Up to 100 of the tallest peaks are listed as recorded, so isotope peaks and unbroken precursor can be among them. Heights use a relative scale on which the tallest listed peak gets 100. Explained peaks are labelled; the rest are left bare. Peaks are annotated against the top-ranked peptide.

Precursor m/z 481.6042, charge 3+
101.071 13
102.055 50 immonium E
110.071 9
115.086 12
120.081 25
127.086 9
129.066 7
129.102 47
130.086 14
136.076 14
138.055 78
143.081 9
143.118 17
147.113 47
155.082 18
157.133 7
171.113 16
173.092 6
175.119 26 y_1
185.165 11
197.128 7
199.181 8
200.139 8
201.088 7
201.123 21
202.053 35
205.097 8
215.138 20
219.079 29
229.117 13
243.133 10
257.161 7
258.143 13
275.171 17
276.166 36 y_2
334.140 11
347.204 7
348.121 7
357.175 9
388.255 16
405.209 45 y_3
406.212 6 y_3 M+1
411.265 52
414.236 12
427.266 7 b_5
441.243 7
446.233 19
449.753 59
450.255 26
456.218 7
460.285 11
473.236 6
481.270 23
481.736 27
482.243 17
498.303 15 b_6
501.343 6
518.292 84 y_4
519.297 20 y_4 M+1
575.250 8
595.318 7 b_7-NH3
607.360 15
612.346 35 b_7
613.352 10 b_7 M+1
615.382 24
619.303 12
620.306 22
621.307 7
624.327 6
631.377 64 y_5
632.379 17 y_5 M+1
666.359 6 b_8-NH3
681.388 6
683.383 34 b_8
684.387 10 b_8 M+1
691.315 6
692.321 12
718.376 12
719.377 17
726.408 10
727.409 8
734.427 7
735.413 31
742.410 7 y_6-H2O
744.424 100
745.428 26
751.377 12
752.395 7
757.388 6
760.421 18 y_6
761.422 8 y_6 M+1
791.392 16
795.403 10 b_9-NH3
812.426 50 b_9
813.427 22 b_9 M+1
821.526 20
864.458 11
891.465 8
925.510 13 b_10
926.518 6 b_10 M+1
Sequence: KGLAGANAEILETR
Reliability: 99%
Molecular formula: C61H107N19O21; Theoretical neutral mass: 1441.7889 Da; Share of listed intensity explained: 32%; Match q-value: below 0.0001; Order not fixed by the main ion series: K1-G5
Likely co-fragmented peptide: AM[Oxidation]ENLLQK/2 at m/z 481.75, with y_1 at 147.113, b_2 at 219.079, y_2 at 275.171, b_3 at 348.121, y_3 at 388.255, b_5 at 575.250, y_5 at 615.382, y_6 at 744.424, y_7 at 891.465

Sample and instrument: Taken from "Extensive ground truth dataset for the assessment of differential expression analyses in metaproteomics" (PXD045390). Protease used: trypsin. The instrument was Orbitrap Exploris 480, and the fragmentation method was HCD.